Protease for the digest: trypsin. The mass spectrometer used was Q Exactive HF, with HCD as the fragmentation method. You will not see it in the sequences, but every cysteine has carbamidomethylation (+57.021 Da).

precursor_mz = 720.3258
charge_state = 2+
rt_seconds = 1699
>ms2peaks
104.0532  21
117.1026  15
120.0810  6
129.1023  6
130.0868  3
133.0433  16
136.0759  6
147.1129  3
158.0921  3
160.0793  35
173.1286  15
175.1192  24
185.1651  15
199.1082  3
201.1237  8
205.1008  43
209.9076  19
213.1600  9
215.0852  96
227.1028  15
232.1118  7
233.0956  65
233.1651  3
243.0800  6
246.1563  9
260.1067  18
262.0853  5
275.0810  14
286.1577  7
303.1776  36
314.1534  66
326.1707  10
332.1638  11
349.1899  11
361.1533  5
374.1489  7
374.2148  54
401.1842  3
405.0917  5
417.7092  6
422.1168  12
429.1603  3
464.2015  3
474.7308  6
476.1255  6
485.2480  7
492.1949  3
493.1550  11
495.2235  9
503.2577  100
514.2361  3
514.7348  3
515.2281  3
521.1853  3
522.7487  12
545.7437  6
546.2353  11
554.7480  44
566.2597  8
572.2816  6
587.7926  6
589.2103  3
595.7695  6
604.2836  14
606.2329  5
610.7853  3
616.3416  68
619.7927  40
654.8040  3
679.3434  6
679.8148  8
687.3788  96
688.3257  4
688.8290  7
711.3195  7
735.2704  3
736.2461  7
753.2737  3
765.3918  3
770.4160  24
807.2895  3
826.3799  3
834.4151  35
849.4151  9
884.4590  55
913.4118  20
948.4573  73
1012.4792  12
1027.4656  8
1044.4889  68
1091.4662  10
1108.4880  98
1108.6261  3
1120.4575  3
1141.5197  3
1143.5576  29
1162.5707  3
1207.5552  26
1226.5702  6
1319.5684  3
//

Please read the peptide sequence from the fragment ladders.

Charge 2+ and m/z 720.3258 put the neutral mass of the precursor at 1438.637 Da.

With water plus a proton (19.018) as the starting point, the y ladder from the C-terminus reads:
y1 175.1192: +156.1014 = R
y2 246.1563: +71.0371 = A
y3 303.1776: +57.0213 = G
y4 374.2148: +71.0372 = A
y5 503.2577: +129.0429 = E
y6 616.3416: +113.0839 = L/I
y7 687.3788: +71.0372 = A
y8 834.4151: +147.0363 = M(+15.99)
y9 948.4573: +114.0422 = N
y10 1108.4880: +160.0307 = C(+57.02)
y11 1207.5552: +99.0672 = V
The gap from the last y ion to the whole peptide (MH+) is 232.09, which corresponds to a gap that could be M + T

b ladder as read from the N-terminus, with a proton (1.007) as the base:
b2 233.0956: +232.0883 = a gap that could be M + T
b3 332.1638: +99.0682 = V
b4 492.1949: +160.0311 = C(+57.02)
b5 606.2329: +114.0380 = N
b6 753.2737: +147.0408 = M(+15.99)

Together the steps give [232.0883]VCNM(ox)ALEAGAR, with each open stretch written as its mass. L = Leu or Ile.

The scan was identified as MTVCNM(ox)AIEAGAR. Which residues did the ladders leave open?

232.0883 = MT (calculated 232.088)
Peptide mass: 1438.637 Da (calculated).

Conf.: very high, 99%
Interpreted peaks:
| m/z | ion |
|---|---|
| 104.0532 | immonium M |
| 133.0433 | immonium C(cam) |
| 158.0921 | y1-NH3 |
| 173.1286 | int TV-CO |
| 175.1192 | y1 |
| 201.1237 | int TV |
| 205.1008 | a2 |
| 215.0852 | b2-H2O |
| 232.1118 | int VC-CO |
| 233.0956 | b2 |
| 246.1563 | y2 |
| 260.1067 | int VC |
| 262.0853 | int NM(ox) |
| 275.0810 | int CN |
| 303.1776 | y3 |
| 314.1534 | b3-H2O |
| 332.1638 | b3 |
| 361.1533 | int TVC |
| 374.1489 | int VCN |
| 374.2148 | y4 |
| 417.7092 | y8^2 |
| 422.1168 | int CNM(ox) |
| 464.2015 | a4 |
| 474.7308 | y9^2 |
| 485.2480 | y5-H2O |
| 492.1949 | b4 |
| 493.1550 | int CNM(ox)A |
| 503.2577 | y5 |
| 521.1853 | int VCNM(ox) |
| 522.7487 | y10-CH4SO^2 |
| 545.7437 | y10-H2O^2 |
| 546.2353 | y10-NH3^2 |
| 554.7480 | y10^2 |
| 572.2816 | y11-CH4SO^2 |
| 589.2103 | b5-NH3 |
| 595.7695 | y11-NH3^2 |
| 604.2836 | y11^2 |
| 606.2329 | b5 |
| 616.3416 | y6 |
| 654.8040 | y12^2 |
| 687.3788 | y7 |
| 688.3257 | p-CH4SO^2 |
| 711.3195 | p-H2O^2 |
| 736.2461 | b6-NH3 |
| 753.2737 | b6 |
| 770.4160 | y8-CH4SO |
| 807.2895 | b7-NH3 |
| 834.4151 | y8 |
| 884.4590 | y9-CH4SO |
| 948.4573 | y9 |
| 1044.4889 | y10-CH4SO |
| 1091.4662 | y10-NH3 |
| 1108.4880 | y10 |
| 1120.4575 | b10-NH3 |
| 1143.5576 | y11-CH4SO |
| 1207.5552 | y11 |